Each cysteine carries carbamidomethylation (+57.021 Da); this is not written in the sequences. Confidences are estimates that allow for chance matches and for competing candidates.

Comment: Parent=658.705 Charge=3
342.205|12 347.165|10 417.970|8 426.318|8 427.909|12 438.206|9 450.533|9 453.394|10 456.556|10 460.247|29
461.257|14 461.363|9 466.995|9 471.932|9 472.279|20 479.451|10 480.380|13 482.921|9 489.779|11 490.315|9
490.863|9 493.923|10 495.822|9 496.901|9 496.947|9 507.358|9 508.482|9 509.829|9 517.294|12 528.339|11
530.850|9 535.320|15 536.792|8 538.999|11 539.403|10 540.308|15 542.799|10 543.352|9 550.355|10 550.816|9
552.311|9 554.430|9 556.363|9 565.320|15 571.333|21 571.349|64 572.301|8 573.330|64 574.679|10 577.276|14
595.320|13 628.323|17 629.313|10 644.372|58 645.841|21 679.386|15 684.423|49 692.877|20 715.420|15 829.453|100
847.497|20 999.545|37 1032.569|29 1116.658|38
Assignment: TKELVIYQGLNAALLDGR (almost certain)
PTMs: none
Formula: C88H148N24O27
Calculated monoisotopic mass: 1973.0946 Da
Share of listed intensity explained: 49%
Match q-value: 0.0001
Organism: Caulobacter vibrioides
Neutral mass: 1973.093 Da
What each peak is: {"y3": 347.165, "y4": 460.247, "y5": 573.330, "y6": 644.372, "y7": 715.420, "y8": 829.453, "y10": 999.545, "y12^2": 645.841, "b4": 472.279, "b5": 571.349, "b6": 684.423, "b7": 847.497, "b9": 1032.569, "b13-NH3^2": 692.877, "a5": 543.352}

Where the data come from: Taxon: Caulobacter vibrioides NA1000. Sample details: strain: NA1000; medium: PYE. The digest was prepared with trypsin. Acquisition instrument: timsTOF Pro.